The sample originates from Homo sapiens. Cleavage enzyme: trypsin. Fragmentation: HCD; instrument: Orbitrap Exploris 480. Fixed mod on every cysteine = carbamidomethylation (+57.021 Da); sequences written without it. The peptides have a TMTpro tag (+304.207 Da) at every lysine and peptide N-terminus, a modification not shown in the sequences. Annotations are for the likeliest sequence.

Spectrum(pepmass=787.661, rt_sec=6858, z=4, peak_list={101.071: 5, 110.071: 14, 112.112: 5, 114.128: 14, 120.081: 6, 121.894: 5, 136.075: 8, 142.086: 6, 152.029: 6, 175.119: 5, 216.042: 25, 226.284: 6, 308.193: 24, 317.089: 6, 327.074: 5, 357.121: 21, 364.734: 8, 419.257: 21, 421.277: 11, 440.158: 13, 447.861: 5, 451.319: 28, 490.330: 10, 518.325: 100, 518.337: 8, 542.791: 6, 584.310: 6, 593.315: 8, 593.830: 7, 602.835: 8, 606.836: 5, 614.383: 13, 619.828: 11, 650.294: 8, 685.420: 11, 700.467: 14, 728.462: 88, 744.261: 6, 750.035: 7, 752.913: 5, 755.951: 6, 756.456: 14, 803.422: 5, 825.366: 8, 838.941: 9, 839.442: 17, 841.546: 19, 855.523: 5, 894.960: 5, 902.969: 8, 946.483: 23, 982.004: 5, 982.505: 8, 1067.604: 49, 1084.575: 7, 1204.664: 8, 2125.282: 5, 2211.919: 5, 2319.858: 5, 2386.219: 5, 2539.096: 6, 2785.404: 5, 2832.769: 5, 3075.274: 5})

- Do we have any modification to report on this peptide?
  Reportable modification: yes; phosphorylation on Y6.

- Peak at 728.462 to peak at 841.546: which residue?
  The gap amounts to 113.084; the matching residue is leucine or isoleucine (L/I) at residue mass 113.084.

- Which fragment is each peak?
  101.071 = immonium Q, 110.071 = immonium H, 136.075 = immonium Y, 216.042 = immonium Y(ph), 357.121 = int. LY(+79.97), 419.257 = b1, 451.319 = y1, 490.330 = a2, 518.325 = b2, 593.830 = y8-H2O^2, 602.835 = y8^2, 614.383 = y2, 685.420 = y3, 700.467 = a4, 728.462 = b4, 756.456 = y4, 803.422 = y11^2, 838.941 = y12^2, 839.442 = y12^2 isotope, 841.546 = b5, 855.523 = y5, 902.969 = y13^2, 946.483 = y14^2, 982.004 = y15^2, 982.505 = y15^2 isotope, 1067.604 = y7, 1084.575 = b6, 1204.664 = y8

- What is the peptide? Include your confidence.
  NVPILY(+79.97)TASQACLQHPDVAAYK [99%]